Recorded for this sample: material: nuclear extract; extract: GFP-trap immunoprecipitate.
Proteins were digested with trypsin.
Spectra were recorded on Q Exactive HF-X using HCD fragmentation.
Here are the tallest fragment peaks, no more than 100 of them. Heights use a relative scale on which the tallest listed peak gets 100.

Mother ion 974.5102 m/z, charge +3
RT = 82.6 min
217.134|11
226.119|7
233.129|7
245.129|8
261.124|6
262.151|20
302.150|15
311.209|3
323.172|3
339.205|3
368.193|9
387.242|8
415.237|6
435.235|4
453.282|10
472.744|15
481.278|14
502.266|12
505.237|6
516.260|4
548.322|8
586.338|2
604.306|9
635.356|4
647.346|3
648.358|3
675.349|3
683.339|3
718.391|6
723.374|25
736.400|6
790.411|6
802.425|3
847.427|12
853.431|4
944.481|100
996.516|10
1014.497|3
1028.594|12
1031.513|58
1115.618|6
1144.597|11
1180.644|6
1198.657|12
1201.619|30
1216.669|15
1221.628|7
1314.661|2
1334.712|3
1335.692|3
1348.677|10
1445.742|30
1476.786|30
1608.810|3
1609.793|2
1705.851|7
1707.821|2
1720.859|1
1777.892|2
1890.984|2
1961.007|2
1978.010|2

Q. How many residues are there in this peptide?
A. It contains 29 residues.

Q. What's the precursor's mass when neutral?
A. Result 2920.509 Da; calc: (m/z − 1.00728) × 3.

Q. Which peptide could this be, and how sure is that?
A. AAGPAIPSHLLSTPYPFGLSPGSVVQDSR
Assignment confidence: high

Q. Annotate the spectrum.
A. 944.48 y9, 1031.51 y10, 1476.79 b15, 1445.74 y14, 1201.62 y12, 723.37 y14^2, 262.15 y2, 1216.67 b13, 302.15 PFG internal, 472.74 y9^2, 481.28 b6, 847.43 y8, 1028.59 b11, 502.27 PFGLS internal, 1198.66 b13-18, 1144.60 y11, 217.13 PF-28 internal, 453.28 a6, 1348.68 y13, 604.31 y5, 368.19 b5, 548.32 PSHLL internal, 245.13 PF internal, 1705.85 y16, 233.13 PY-28 internal, 226.12 AGP internal, 415.24 PFGL internal, 261.12 PY internal, 505.24 y4, 790.41 y7, 1115.62 b12, 516.26 y10^2, 853.43 y16^2, 635.36 PSHLLS internal, 435.24 IPSH internal, 802.43 b9, 339.21 GPAI internal, 648.36 b14-18^2, 675.35 PYPFGL internal, 647.35 b8-18, 1608.81 y15